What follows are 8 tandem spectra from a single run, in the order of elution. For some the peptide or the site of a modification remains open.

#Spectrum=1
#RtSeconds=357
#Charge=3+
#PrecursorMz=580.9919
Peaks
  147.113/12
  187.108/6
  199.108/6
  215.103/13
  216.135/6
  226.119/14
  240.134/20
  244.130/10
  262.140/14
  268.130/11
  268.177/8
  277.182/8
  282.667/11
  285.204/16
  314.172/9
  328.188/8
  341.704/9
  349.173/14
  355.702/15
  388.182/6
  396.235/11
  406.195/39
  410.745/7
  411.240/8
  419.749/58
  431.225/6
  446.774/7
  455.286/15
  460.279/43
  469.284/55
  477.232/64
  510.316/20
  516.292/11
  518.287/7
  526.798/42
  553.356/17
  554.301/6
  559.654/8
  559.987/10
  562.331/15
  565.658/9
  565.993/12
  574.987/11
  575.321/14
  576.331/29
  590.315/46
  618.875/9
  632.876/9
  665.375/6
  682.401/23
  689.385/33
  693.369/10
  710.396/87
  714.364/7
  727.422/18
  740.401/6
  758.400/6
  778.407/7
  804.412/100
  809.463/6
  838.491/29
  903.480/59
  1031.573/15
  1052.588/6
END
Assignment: RKPQAEKVDVIAGSS[+27.9949]K - fairly confident, 85%
Formula: C74H129N23O25; Error: +0.5 ppm; Bond coverage: 12 of 15; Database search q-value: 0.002; From protein: Bromodomain-containing protein 4 (BRD4, O60885); Position in protein: 679-694
Fragment annotation: y1 (147.113) | VD-CO internal (187.108) | VD internal (215.103) | PQ internal (226.119) | y2-H2O (244.130) | y2 (262.140) | b2-NH3 (268.177) | b5-NH3^2 (282.667) | b2 (285.204) | VDV internal (314.172) | DVI internal (328.188) | y3 (349.173) | b6^2 (355.702) | y4-H2O (388.182) | y4 (406.195) | b7-H2O^2 (410.745) | b7-NH3^2 (411.240) | b7^2 (419.749) | b8-H2O^2 (460.279) | b8^2 (469.284) | y5 (477.232) | b4 (510.316) | y10^2 (516.292) | b9-NH3^2 (518.287) | b9^2 (526.798) | prec-H2O^3 (574.987) | prec-NH3^3 (575.321) | b10^2 (576.331) | y6 (590.315) | b11^2 (632.876) | a6 (682.401) | y7 (689.385) | b6-NH3 (693.369) | b6 (710.396) | y8 (804.412) | b7 (838.491) | y9 (903.480) | y10 (1031.573) | b9 (1052.588)

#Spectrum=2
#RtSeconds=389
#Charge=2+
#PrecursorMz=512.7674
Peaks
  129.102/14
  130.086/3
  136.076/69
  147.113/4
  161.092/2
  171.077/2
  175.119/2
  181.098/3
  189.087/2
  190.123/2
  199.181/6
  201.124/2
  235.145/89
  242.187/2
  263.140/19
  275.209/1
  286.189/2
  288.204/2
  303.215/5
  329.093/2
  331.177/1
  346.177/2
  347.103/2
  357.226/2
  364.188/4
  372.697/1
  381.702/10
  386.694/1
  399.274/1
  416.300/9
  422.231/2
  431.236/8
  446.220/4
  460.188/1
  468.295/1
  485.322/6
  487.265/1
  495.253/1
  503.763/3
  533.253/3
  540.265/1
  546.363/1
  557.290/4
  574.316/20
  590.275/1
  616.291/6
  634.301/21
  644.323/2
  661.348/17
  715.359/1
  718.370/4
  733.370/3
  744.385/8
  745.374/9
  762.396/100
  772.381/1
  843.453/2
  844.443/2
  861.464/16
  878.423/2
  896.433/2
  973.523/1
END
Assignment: YVS[+27.9949]AC[+57.0215]LRK - fairly confident, 90%
Formula: C44H73N13O13S; Error: +3.0 ppm; Bond coverage: 5 of 7; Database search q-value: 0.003; From protein: Bromodomain testis-specific protein (BRDT, Q58F21); Position in protein: 570-577
Fragment annotation: y1-H2O (129.102) | y1-NH3 (130.086) | imm. Y (136.076) | y1 (147.113) | a2 (235.145) | b2 (263.140) | y2-NH3 (286.189) | y2 (303.215) | S[+27.9949]AC[+57.0215]-H2O internal (329.093) | S[+27.9949]AC[+57.0215] internal (347.103) | y6-H2O^2 (372.697) | y6^2 (381.702) | y3-NH3 (399.274) | y3 (416.300) | y7-H2O^2 (422.231) | y7^2 (431.236) | S[+27.9949]AC[+57.0215]L internal (460.188) | prec-H2O^2 (503.763) | y6-H2O (744.385) | y6-NH3 (745.374) | y6 (762.396) | y7-H2O (843.453) | y7-NH3 (844.443) | y7 (861.464) | b7 (878.423)

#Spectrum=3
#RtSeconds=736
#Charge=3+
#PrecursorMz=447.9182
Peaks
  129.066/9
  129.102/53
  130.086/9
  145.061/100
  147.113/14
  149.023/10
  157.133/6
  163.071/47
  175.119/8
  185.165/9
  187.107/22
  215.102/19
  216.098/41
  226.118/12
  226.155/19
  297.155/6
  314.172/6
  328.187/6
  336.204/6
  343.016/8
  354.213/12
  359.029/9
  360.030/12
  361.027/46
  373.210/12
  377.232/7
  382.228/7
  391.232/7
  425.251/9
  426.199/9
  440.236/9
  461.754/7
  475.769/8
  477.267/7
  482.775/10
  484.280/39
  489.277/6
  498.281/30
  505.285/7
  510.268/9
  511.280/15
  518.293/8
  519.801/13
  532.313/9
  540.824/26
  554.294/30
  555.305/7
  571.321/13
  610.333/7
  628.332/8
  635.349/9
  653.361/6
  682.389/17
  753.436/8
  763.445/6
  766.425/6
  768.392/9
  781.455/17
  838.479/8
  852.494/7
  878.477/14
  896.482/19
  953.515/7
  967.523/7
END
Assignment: KPQAEKVDVIAGS - confident, 99%
Formula: C58H100N16O20; Error: +2.1 ppm; Bond coverage: 9 of 12; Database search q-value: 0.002; From protein: Bromodomain-containing protein 4 (BRD4, O60885); Position in protein: 680-692; Termini: one end was not made by the enzyme
Fragment annotation: AG internal (129.066) | y2-H2O (145.061) | y2 (163.071) | VD-CO internal (187.107) | VD internal (215.102) | y3-H2O (216.098) | PQ internal (226.118) | b2 (226.155) | PQA internal (297.155) | VDV internal (314.172) | DVI internal (328.187) | b3-H2O (336.204) | b3 (354.213) | b7-H2O^2 (382.228) | b7^2 (391.232) | b4 (425.251) | PQAE internal (426.199) | b8-NH3^2 (440.236) | b9-H2O^2 (489.277) | b9^2 (498.281) | b5 (554.294) | b12-NH3^2 (610.333) | PQAEKV internal (653.361) | b6 (682.389) | b7-H2O (763.445) | b7 (781.455) | b8-H2O (878.477) | b8 (896.482)

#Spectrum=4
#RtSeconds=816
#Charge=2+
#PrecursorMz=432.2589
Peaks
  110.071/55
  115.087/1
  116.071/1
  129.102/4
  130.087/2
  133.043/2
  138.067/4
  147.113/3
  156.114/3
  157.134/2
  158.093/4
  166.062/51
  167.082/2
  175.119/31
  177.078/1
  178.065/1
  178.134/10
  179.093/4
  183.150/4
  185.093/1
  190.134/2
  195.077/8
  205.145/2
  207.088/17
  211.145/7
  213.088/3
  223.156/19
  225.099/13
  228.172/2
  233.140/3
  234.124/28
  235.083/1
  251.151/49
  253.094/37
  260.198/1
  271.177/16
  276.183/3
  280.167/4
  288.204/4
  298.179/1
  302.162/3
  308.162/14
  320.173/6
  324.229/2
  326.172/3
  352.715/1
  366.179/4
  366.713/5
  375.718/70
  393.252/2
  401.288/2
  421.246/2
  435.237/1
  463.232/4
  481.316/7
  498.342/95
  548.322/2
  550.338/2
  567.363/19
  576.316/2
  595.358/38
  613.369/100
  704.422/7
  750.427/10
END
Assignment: IHS[+27.9949]PIIR - fairly confident, 90%
Formula: C39H66N12O10; Error: +0.9 ppm; Bond coverage: 6 of 6; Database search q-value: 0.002; From protein: Bromodomain-containing protein 4 (BRD4, O60885); Position in protein: 1115-1121
Fragment annotation: imm. H (110.071) | y1-NH3 (158.093) | y1 (175.119) | PI-CO internal (183.150) | S[+27.9949]P-CO internal (185.093) | S[+27.9949]P-H2O internal (195.077) | PI internal (211.145) | S[+27.9949]P internal (213.088) | a2 (223.156) | HS[+27.9949]-CO internal (225.099) | b2-H2O (233.140) | HS[+27.9949]-H2O internal (235.083) | b2 (251.151) | HS[+27.9949] internal (253.094) | y2-NH3 (271.177) | y2 (288.204) | y5-H2O^2 (298.179) | S[+27.9949]PI-H2O internal (308.162) | PII internal (324.229) | S[+27.9949]PI internal (326.172) | b3 (366.179) | y6-H2O^2 (366.713) | y6^2 (375.718) | y3 (401.288) | a4 (435.237) | b4 (463.232) | y4-NH3 (481.316) | y4 (498.342) | a5 (548.322) | b5 (576.316) | y5-H2O (595.358) | y5 (613.369) | y6 (750.427)

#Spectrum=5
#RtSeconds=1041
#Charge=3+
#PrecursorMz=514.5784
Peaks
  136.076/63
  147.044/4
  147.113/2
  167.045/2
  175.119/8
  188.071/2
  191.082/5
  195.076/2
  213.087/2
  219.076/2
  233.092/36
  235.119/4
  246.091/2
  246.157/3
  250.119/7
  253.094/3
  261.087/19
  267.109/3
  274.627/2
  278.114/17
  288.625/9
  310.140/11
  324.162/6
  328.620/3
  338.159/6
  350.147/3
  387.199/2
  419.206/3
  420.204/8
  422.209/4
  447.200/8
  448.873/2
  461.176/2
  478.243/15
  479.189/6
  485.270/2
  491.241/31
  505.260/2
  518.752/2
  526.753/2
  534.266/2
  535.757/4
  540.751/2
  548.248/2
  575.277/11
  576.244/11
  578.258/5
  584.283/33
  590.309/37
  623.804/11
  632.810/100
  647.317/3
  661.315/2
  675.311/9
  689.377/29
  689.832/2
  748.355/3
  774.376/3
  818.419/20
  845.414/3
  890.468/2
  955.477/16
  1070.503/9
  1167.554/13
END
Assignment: YNPPDHDVVAM[+57.0215]AR - leaning, 65%; or YNPPDHD[+57.0215]VVAMAR - doubtful, 5%
Fragment annotation (best match): imm. Y (136.076) | y1 (175.119) | PD internal (213.087) | y2 (246.157) | a2 (250.119) | DH internal (253.094) | b2-NH3 (261.087) | b2 (278.114) | PPD internal (310.140) | PDH internal (350.147) | y11^3 (422.209) | PPDH internal (447.200) | y8^2 (478.243) | y4 (505.260) | y9-H2O^2 (526.753) | y9^2 (535.757) | y10-H2O^2 (575.277) | y10^2 (584.283) | y11-H2O^2 (623.804) | y11^2 (632.810) | y12^2 (689.832) | y7 (818.419) | y8 (955.477) | y9 (1070.503) | y10 (1167.554)

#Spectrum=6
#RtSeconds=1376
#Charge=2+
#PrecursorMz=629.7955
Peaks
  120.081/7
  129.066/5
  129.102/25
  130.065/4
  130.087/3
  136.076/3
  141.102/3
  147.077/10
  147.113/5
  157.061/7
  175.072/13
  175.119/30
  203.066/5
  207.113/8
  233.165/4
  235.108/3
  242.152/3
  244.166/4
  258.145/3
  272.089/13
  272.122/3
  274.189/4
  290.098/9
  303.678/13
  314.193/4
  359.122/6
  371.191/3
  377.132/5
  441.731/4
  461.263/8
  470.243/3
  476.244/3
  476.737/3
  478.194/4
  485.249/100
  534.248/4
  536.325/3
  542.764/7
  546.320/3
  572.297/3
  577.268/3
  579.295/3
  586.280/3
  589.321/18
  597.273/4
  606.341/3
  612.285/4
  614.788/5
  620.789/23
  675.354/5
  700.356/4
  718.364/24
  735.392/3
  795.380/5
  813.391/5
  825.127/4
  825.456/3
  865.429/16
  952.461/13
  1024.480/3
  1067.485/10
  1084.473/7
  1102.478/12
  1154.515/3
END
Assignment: SSDSFEQFRR - confident, 99%
Formula: C53H79N17O19; Error: +2.1 ppm; Bond coverage: 7 of 9; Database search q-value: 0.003; From protein: Bromodomain-containing protein 4 (BRD4, O60885); Position in protein: 1220-1229; Termini: one end was not made by the enzyme
Fragment annotation: imm. F (120.081) | a2 (147.077) | b2-H2O (157.061) | b2 (175.072) | y1 (175.119) | SD internal (203.066) | SF-CO internal (207.113) | SF internal (235.108) | b3-H2O (272.089) | b3 (290.098) | y2-NH3 (314.193) | b4-H2O (359.122) | b4 (377.132) | y6^2 (441.731) | y3-NH3 (461.263) | y7-H2O^2 (476.244) | y7-NH3^2 (476.737) | y7^2 (485.249) | y8-NH3^2 (534.248) | y8^2 (542.764) | y9-H2O^2 (577.268) | y9^2 (586.280) | y4-NH3 (589.321) | y4 (606.341) | prec-H2O^2 (620.789) | y5-NH3 (718.364) | y5 (735.392) | y6-NH3 (865.429) | y7-NH3 (952.461) | y8-NH3 (1067.485) | b9 (1084.473) | y9-NH3 (1154.515)

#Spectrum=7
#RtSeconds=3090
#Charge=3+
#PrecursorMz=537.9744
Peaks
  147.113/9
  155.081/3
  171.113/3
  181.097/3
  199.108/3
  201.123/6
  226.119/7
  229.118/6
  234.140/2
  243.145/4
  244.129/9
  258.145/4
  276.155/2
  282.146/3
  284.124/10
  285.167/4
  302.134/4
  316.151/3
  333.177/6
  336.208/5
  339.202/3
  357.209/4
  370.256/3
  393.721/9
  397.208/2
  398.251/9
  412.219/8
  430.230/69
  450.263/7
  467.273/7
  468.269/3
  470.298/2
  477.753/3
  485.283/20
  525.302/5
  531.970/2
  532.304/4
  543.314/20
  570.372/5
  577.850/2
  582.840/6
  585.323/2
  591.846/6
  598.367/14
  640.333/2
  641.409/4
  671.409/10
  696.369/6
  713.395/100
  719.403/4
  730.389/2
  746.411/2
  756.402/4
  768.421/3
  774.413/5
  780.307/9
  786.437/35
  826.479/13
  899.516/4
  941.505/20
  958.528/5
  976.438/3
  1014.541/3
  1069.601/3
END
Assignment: RQLSLDIN[+0.9840]KLPGEK - confident, 99%
Formula: C70H122N20O23; Error: +1.4 ppm; Bond coverage: 12 of 13; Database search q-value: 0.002
Fragment annotation: y1 (147.113) | PG internal (155.081) | LS internal (201.123) | LD internal (229.118) | b4-H2O^2 (234.140) | b4^2 (243.145) | N[+0.9840]K internal (244.129) | y2-H2O (258.145) | y2 (276.155) | PGE internal (284.124) | b2 (285.167) | y3-NH3 (316.151) | y3 (333.177) | y6^2 (336.208) | a3 (370.256) | y7^2 (393.721) | LPGE internal (397.208) | b3 (398.251) | y4-H2O (412.219) | y4 (430.230) | y8^2 (450.263) | b4-H2O (467.273) | IN[+0.9840]KL internal (470.298) | b4 (485.283) | y5-H2O (525.302) | prec-H2O^3 (531.970) | prec-NH3^3 (532.304) | y5 (543.314) | a5 (570.372) | b10-H2O^2 (582.840) | b10^2 (591.846) | b5 (598.367) | y6 (671.409) | b6-NH3 (696.369) | b6 (713.395) | y13-H2O^2 (719.403) | y7-H2O (768.421) | y7 (786.437) | b7 (826.479) | y8 (899.516) | b8 (941.505) | y9 (1014.541) | b9 (1069.601)

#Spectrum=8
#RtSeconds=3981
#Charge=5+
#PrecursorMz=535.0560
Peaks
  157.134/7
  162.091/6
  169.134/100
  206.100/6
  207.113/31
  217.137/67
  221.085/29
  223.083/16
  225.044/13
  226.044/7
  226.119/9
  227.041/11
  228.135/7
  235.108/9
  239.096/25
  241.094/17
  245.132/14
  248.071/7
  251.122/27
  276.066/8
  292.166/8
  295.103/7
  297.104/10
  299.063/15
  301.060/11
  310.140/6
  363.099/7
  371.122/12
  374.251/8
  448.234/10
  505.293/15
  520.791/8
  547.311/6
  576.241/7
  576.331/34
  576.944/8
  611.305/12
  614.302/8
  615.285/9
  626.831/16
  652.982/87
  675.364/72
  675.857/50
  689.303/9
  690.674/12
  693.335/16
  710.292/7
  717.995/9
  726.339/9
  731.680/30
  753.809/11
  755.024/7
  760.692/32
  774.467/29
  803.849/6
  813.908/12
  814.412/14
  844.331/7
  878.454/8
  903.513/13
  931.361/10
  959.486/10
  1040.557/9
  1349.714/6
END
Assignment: LMFSN[+0.9840]C[+57.0215]YKYNPPDHEVVAMARK - leaning, 70%; or LMFSNC[+57.0215]YKYN[+0.9840]PPDHEVVAMARK - doubtful, 20%
Fragment annotation (best match): a2 (217.137) | b2 (245.132) | PPD internal (310.140) | SN[+0.9840]C[+57.0215] internal (363.099) | y3 (374.251) | y4 (505.293) | y9^2 (520.791) | PPDHE internal (576.241) | y5 (576.331) | y11^2 (626.831) | y12^2 (675.364) | y17^3 (693.335) | y18^3 (731.680) | y19^3 (760.692) | y7 (774.467) | y14^2 (813.908) | y14^2 13C (814.412) | y8 (903.513) | y16^2 (959.486) | y9 (1040.557) | y12 (1349.714)

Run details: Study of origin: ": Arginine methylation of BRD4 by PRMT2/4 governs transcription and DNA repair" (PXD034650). The sample was prepared from Homo sapiens. The study asks how PRMT2/4-mediated arginine methylation regulates BRD4 in transcription and DNA repair. Myc-BRD4 expressed in HEK293T cells was immunoprecipitated, gel-separated and digested to map arginine methylation sites by LC-MS/MS. Experimental condition: strain: HEK293T; material: Myc-BRD4 immunoprecipitate gel band; genotype: overexpression of Myc-BRD4. The proteins had been digested by trypsin. The mass spectrometer used was Orbitrap Fusion Lumos, with HCD as the fragmentation method.